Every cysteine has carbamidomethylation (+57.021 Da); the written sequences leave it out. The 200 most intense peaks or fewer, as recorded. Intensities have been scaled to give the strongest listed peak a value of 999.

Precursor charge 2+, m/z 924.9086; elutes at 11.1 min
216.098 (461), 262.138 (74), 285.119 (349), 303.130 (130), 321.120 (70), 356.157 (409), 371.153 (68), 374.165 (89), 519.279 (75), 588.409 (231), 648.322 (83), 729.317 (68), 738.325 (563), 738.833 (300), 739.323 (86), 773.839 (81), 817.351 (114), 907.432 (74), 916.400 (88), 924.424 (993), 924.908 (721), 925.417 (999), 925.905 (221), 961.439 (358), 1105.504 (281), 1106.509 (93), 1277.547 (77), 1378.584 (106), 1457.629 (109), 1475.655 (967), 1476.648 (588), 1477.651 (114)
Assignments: 262.138 -> y2; 519.279 -> y4; 648.322 -> y5; 961.439 -> y8; 1105.504 -> y10; 1277.547 -> y12; 1378.584 -> y13; 1475.655 -> y14; 738.325 -> y14^2+; 773.839 -> y15^2+; 817.351 -> y16^2+; 216.098 -> b2; 303.130 -> b3; 374.165 -> b4; 1457.629 -> y14-H2O; 729.317 -> y14-H2O^2+; 285.119 -> b3-H2O; 356.157 -> b4-H2O; 916.400 -> precursor-NH3^2+; 924.908 -> precursor^2+; 371.153 -> internal PTGD; 738.833 -> y14^2+ iso1; 925.417 -> precursor^2+ iso1; 1106.509 -> y10 iso1; 1476.648 -> y14 iso1; 1477.651 -> y14 iso2
Peptide call: SQSAPTGDGSPSEEKEDK
Confidence: very high, 99%
PTMs: none; Chemical formula: C73H117N21O35; Precursor mass error: +0.3 ppm; Bonds covered: 10 of 17; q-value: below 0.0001; Species: Nasonia vitripennis

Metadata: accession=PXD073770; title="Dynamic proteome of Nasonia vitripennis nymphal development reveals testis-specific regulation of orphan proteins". Derived from Nasonia vitripennis. Proteins were digested with trypsin. Run on Q Exactive HF.